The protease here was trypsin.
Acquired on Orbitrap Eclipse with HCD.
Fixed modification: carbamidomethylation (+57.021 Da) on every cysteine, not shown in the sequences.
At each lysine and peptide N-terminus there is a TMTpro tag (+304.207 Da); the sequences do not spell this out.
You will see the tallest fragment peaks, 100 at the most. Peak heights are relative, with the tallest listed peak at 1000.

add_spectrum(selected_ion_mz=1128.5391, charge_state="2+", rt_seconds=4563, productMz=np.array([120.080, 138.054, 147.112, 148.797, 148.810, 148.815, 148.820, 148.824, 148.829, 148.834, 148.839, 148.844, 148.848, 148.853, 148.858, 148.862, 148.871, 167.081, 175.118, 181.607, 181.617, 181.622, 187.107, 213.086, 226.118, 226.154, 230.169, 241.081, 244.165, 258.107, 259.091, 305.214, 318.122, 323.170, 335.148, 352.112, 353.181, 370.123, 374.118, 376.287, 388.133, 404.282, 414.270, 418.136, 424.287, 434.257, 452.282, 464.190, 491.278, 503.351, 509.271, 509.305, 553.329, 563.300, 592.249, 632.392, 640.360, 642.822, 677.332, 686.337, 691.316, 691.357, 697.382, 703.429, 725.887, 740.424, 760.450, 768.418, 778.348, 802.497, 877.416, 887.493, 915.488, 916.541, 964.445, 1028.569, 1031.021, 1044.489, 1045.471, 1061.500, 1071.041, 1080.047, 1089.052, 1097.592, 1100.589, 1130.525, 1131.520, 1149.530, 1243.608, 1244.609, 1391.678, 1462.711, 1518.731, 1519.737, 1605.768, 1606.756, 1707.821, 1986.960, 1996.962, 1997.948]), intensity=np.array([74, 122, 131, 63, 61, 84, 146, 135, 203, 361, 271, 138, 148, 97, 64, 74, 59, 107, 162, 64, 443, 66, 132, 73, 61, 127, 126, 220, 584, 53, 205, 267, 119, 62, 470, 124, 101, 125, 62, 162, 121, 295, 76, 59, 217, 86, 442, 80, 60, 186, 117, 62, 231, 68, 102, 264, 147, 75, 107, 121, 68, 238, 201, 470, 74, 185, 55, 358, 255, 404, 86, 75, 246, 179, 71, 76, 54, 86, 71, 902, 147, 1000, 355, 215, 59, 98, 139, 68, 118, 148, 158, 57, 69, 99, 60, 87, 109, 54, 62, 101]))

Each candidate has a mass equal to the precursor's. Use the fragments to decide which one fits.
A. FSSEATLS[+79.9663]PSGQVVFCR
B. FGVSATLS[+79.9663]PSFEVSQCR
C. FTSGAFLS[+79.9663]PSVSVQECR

Answer: C
The number of matched b and y ions is 3 for A, 6 for B and 16 for C.

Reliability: secure, 99%
Explained peaks: y1 (175.12), y2 (335.15), y3 (464.19), y4 (592.25), y5 (691.32), y6 (778.35), y7 (877.42), y8 (964.45), y9 (1061.50), b1 (452.28), b2 (553.33), b3 (640.36), b4 (697.38), b5 (768.42), b6 (915.49), b7 (1028.57), y2-NH3 (318.12), y10-H3PO4 (1130.53), y11-H3PO4 (1243.61), y14-H3PO4 (1518.73), y15-H3PO4 (1605.77), b8-H3PO4 (1097.59), a1 (424.29), a5 (740.42), a6 (887.49), internal-QEC (418.14), imm F (120.08), whole tag (305.21), y11-H3PO4 isotope (1244.61), y14-H3PO4 isotope (1519.74)